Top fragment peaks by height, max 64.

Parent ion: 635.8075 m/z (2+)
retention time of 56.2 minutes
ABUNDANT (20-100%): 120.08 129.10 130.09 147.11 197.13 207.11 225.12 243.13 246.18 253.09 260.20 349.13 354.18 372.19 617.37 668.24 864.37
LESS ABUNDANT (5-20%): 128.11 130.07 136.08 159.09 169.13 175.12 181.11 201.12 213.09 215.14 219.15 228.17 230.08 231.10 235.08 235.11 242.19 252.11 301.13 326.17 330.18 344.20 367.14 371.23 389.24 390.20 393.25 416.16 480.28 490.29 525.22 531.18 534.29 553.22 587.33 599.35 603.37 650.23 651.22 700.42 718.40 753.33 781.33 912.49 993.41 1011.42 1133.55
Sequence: HDNWDLTELK
Reliability: 0.99
Alternatives: none
Share of listed intensity explained: 48%
Backbone bonds with an ion: 9 of 9
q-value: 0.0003
Residues whose order the peaks leave open: none
Fragment annotation:
147.11,y1
129.10,y1-H2O
253.09,b2
130.09,y1-NH3
668.24,b5
260.20,y2
349.13,b3-H2O
864.37,b7-H2O
371.23,y3-H2O
781.33,b6
367.14,b3
490.29,y4
553.22,b4
235.08,b2-H2O
416.16,internal DNW
159.09,immonium W
1011.42,b8
531.18,internal DNWD
525.22,a4
603.37,y5
993.41,b8-H2O
650.23,b5-H2O
1133.55,y9
242.19,y2-H2O
718.40,y6
753.33,a6
389.24,y3
651.22,b5-NH3

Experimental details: Digestion of the proteins employed trypsin. The peptide ions were fragmented by HCD; the mass spectrometer was Q Exactive.